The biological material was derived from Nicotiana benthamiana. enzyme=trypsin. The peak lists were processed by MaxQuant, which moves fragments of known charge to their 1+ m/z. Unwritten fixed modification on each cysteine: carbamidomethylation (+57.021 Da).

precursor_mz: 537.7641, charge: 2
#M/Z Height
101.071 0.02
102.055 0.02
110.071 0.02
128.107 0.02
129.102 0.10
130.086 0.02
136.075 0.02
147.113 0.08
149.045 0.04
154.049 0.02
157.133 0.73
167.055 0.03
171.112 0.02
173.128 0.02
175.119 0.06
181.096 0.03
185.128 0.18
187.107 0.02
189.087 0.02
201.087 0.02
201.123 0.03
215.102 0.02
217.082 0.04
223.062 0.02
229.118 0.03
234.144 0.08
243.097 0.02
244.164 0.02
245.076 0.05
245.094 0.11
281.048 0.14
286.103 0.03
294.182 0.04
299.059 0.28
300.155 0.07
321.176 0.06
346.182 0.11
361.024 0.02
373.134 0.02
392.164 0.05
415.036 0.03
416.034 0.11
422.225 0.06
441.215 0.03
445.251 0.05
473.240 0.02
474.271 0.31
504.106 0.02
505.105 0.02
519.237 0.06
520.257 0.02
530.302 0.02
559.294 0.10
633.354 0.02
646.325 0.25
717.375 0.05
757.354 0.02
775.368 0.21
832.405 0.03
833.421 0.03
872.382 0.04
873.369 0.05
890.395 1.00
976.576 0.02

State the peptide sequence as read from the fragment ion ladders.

Precursor m/z = 537.7641, charge = 2+, neutral mass = 1073.514 Da.

From a start of water plus a proton (19.018), the y ions read from the C-terminal end:
y1 175.119: +156.101 = R
y3 346.182: +171.063 = a gap that fits G + N (order open)
y4 445.251: +99.069 = V
y5 559.294: +114.043 = N
y6 646.325: +87.031 = S
y7 775.368: +129.043 = E
y8 890.395: +115.027 = D
Spacing between the final y ion and MH+: 184.13 = a gap that fits A + L/I (order open)

In the b series, reading runs from the N-terminus and begins at a proton (1.007):
b2 185.128: +184.121 = a gap that fits A + L/I (order open)
b3 300.155: +115.027 = D

These steps get as far as {184.121}DESNV{171.063}R, leaving the gaps open.

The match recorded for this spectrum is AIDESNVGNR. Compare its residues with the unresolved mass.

184.121: AI, 184.121 by calculation
171.063: GN, 171.064 by calculation
The whole peptide comes to 1073.510 Da, against 1073.514 measured.

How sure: 99%
Annotation: 175.12 = y1 | 346.18 = y3 | 445.25 = y4 | 559.29 = y5 | 646.33 = y6 | 775.37 = y7 | 890.40 = y8 | 185.13 = b2 | 300.16 = b3 | 757.35 = y7-H2O | 872.38 = y8-H2O | 873.37 = y8-NH3 | 157.13 = a2 | 189.09 = ES-CO internal | 201.12 = ID-CO internal | 217.08 = ES internal | 229.12 = ID internal | 245.08 = DE internal | 102.06 = imm E